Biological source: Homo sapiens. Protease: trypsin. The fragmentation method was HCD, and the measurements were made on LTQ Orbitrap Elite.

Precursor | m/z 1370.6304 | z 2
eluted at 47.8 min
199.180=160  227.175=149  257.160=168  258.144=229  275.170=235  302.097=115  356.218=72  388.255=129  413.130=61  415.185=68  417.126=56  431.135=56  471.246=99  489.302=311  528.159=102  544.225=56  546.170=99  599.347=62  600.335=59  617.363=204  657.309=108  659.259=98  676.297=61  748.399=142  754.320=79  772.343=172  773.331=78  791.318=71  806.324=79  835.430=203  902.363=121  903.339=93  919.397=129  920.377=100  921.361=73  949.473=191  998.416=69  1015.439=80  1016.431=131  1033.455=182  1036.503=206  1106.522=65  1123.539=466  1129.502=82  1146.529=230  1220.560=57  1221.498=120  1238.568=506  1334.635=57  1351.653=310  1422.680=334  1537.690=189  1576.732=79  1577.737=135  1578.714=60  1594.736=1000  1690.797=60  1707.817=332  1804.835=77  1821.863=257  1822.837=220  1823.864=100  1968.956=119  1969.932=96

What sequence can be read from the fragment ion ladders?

Precursor (2+) at m/z 1370.6304: neutral mass 2739.246 Da.

y series (read from the C-terminus; start 19.018, water plus a proton):
y2 275.170: +256.152 = maybe K + Q; order not shown
y3 388.255: +113.085 = L/I
y4 489.302: +101.047 = T
y5 617.363: +128.061 = Q
y6 748.399: +131.036 = M
y7 835.430: +87.031 = S
y8 949.473: +114.043 = N
y9 1036.503: +87.030 = S
y10 1123.539: +87.036 = S
y11 1238.568: +115.029 = D
y12 1351.653: +113.085 = L/I
y13 1422.680: +71.027 = A
y14 1537.690: +115.010 = D
Step from the final y ion to the whole peptide (MH+): 1202.56 = a gap, left open

Start at 1.007 (a proton) and follow the b series from the N-terminus:
b2 227.175: +226.168 = possibly L/I + L/I
b3 356.218: +129.043 = E
b4 471.246: +115.028 = D
b? 657.309: +186.063 = maybe W, or A + D, or E + G; order not shown
b? 772.343: +115.034 = D
b? 919.397: +147.054 = F
b? 1033.455: +114.058 = N
b? 1146.529: +113.074 = L/I

The complement of y 1537.690 lies 57.04 from b 1146.529: G

These singly charged ions give only part of the sequence: (226.168 Da)ED(186.063 Da)DFNLGDALDSSNSMQTL(256.152 Da). Each L may be isoleucine.

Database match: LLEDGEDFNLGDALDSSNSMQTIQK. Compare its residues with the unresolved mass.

226.168 = LL (calculated 226.168)
186.063 = GE (calculated 186.064)
256.152 = QK (calculated 256.154)
Whole peptide: calculated 2739.255 Da, measured 2739.246.

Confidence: 0.99
Annotation:
- 199.18: a2
- 227.18: b2
- 257.16: y2-H2O
- 258.14: y2-NH3
- 275.17: y2
- 302.10: int. EDG
- 356.22: b3
- 388.26: y3
- 415.19: int. LEDG
- 417.13: int. DGED
- 471.25: b4
- 489.30: y4
- 599.35: y5-H2O
- 600.34: y5-NH3
- 617.36: y5
- 657.31: b6
- 748.40: y6
- 754.32: b7-H2O
- 772.34: b7
- 835.43: y7
- 919.40: b8
- 949.47: y8
- 1015.44: b9-H2O
- 1016.43: b9-NH3
- 1033.46: b9
- 1036.50: y9
- 1106.52: y10-NH3
- 1123.54: y10
- 1129.50: b10-NH3
- 1146.53: b10
- 1220.56: y11-H2O
- 1238.57: y11
- 1334.64: y12-NH3
- 1351.65: y12
- 1422.68: y13
- 1537.69: y14
- 1576.73: y15-H2O
- 1577.74: y15-H2O+i
- 1594.74: y15
- 1690.80: y16-NH3
- 1707.82: y16
- 1804.84: y17-NH3
- 1821.86: y17
- 1968.96: y18